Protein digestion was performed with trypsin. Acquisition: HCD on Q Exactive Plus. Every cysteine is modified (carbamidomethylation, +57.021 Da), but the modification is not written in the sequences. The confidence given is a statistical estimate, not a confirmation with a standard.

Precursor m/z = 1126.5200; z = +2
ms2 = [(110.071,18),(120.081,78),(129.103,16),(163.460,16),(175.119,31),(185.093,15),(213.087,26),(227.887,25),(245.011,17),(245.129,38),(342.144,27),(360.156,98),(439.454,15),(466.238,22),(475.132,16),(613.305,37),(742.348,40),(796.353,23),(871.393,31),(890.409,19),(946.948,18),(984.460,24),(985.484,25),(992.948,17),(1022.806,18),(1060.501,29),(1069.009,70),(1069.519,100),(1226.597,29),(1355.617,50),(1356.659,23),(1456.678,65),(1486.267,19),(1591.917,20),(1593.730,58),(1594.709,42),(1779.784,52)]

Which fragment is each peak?
y1 at 175.119; y4 at 466.238; y5 at 613.305; y6 at 742.348; y7 at 871.393; y8 at 984.460; y10 at 1226.597; y11 at 1355.617; y12 at 1456.678; y13 at 1593.730; y15 at 1779.784; y15(2+) at 890.409; y16(2+) at 946.948; y18(2+) at 1069.009; b2 at 213.087; b3 at 360.156; b7 at 796.353; y2-NH3 at 245.129; y18-NH3(2+) at 1060.501; b3-H2O at 342.144; a2 at 185.093; imm(H) at 110.071; imm(F) at 120.081; y18(2+) isotope at 1069.519

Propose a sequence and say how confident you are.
{"DPFIGEHTEEILEEFGFSR": 0.90}

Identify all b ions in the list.
b2, b3 and b7.

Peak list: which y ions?
y1, y4, y5, y6, y7, y8, y10, y11, y12, y13, y15, y16 and y18.

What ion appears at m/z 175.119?
m/z 175.119 is assigned as y1, that is, the last residue (R), charge 1+.